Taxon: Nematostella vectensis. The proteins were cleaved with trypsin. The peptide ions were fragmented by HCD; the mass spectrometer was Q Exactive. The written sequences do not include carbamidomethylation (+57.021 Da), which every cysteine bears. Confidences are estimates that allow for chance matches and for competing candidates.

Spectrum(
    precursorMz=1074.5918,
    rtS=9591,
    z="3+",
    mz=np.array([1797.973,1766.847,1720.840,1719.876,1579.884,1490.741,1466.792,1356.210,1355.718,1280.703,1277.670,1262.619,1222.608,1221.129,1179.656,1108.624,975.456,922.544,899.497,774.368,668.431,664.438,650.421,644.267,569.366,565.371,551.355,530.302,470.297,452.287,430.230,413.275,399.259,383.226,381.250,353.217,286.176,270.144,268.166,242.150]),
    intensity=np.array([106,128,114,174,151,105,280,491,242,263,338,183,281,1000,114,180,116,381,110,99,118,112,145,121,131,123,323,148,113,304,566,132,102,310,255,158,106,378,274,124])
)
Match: VVSILGVLPSGWTDAFLWTAWPRPSPLGAK
Confidence: 0.90
Runners-up: none
Mods: none
Molecular formula: C155H233N37O38
Precursor mass error: +3.1 ppm
Cleavages seen: 13 of 29
Protein's organism: Nematostella vectensis
Measured neutral mass: 3220.754 Da
Residues the ladder does not order: V1-S3, P9-D14, A15-F16, P22-K30
Explained peaks:
mz,ion
242.150,internal LGA
268.166,b3-H2O
286.176,b3
381.250,b4-H2O
399.259,b4
413.275,internal VSIL
551.355,b6-H2O
569.366,b6
644.267,internal PSGWTD
650.421,b7-H2O
668.431,b7
899.497,y16^2+
922.544,y9
1108.624,y10
1179.656,y11
1221.129,y22^2+
1277.670,y23^2+
1280.703,y12
1355.718,y25^2+
1356.210,y25^2+ 13C
1466.792,y13
1579.884,y14
1797.973,y16